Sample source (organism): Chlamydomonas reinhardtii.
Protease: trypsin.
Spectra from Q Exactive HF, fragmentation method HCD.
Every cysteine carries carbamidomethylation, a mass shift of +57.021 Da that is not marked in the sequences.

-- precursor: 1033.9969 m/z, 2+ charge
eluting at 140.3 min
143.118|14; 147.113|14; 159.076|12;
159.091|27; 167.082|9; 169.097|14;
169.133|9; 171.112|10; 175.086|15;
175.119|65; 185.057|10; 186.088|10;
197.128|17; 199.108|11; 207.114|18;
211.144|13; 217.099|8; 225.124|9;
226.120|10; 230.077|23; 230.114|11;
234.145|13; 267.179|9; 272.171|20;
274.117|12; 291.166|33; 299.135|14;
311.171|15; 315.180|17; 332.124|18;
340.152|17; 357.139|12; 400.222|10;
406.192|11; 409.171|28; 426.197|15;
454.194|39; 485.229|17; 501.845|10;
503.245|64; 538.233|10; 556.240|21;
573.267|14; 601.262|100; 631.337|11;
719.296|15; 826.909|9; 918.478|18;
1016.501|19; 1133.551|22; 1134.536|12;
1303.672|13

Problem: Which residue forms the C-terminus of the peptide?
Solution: K = lysine.

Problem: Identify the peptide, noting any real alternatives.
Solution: (pyro)-QIDNFYAVSAASWKPDGSK
Chance of being right: 0.99

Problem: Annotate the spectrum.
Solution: 143.118 (int AV-CO), 147.113 (y1), 159.076 (int SA), 159.091 (immonium W), 171.112 (int AV), 197.128 (a2), 207.114 (b2-H2O), 225.124 (b2), 230.077 (int DN), 230.114 (int SAA), 234.145 (y2), 274.117 (int SW), 291.166 (y3), 315.180 (int WK), 340.152 (b3), 357.139 (int PDGS), 406.192 (y4), 426.197 (a4), 454.194 (b4), 485.229 (y5-H2O), 503.245 (y5), 573.267 (a5), 601.262 (b5), 631.337 (y6), 1133.551 (y11), 1303.672 (y13)